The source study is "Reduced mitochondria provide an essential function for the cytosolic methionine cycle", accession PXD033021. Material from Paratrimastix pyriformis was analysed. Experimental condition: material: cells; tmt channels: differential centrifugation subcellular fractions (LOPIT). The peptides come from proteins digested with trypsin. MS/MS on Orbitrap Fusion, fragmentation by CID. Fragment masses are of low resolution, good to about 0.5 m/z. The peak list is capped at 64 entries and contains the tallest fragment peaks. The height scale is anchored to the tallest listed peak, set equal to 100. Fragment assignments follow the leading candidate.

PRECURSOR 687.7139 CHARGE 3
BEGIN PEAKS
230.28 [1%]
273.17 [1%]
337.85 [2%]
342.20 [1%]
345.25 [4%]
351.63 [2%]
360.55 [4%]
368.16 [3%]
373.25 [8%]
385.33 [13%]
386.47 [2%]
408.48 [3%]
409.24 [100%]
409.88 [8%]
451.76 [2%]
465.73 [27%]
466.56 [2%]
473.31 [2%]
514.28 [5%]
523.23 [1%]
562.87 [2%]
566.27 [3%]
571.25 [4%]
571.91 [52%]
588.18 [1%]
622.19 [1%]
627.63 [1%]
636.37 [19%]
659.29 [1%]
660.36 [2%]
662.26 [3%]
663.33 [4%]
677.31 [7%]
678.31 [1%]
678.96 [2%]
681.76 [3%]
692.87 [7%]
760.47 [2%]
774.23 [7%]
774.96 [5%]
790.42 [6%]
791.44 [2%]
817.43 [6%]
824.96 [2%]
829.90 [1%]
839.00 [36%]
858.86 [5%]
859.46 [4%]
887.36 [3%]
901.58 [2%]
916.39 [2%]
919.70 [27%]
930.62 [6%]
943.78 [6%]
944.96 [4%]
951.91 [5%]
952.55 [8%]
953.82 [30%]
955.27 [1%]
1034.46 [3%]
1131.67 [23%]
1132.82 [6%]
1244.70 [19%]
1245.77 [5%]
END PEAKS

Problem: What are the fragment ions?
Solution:
  345.25 b1
  385.33 y3
  386.47 y3 isotope
  409.24 b3²⁺
  465.73 b4²⁺
  566.27 y9²⁺
  571.91 b6²⁺
  636.37 b7²⁺
  660.36 y5-NH3
  677.31 y5
  678.31 y5 isotope
  692.87 b8²⁺
  790.42 y6
  791.44 y6 isotope
  817.43 b3
  839.00 b10²⁺
  919.70 y7
  930.62 b4
  1034.46 y8
  1131.67 y9
  1132.82 y9 isotope
  1244.70 y10
  1245.77 y10 isotope

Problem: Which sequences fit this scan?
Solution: [TMT6plex]-DK[TMT6plex]DIPDELYEPLR
How sure: very high

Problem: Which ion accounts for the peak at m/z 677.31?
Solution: m/z 677.31 represents y5, namely the last 5 residues (YEPLR), charge 1+.

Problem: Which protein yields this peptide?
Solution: RING3 protein (PAPYR_8062, A0ABQ8UEW8), residues 25 to 37.